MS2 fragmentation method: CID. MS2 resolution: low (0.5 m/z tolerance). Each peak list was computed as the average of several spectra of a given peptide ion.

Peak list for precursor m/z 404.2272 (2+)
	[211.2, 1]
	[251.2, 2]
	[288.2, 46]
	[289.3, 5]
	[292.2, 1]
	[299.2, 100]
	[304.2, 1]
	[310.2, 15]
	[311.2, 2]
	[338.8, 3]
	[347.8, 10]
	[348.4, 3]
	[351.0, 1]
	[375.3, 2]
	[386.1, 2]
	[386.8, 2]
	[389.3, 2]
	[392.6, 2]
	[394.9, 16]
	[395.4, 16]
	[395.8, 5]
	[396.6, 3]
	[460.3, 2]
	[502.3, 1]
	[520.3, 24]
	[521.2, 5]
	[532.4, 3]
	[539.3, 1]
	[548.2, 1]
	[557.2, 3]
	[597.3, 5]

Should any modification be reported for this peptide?
No modification to report.

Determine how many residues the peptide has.
Residue count: 7.

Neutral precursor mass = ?
Take the m/z, subtract 1.00728, multiply what remains by 2, and you get 806.440 Da.

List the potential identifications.
IPHGDIR (highly likely)

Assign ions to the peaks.
288.2: y2
299.2: y5 2+
347.8: y6 2+
395.4: p-H2O 2+
460.3: y4
520.3: b5
521.2: b5 isotope
597.3: y5

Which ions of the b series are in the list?
b5.

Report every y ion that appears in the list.
y2, y4, y5 and y6.

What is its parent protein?
Peptidase T (pepT, P29745), residues 160 to 166.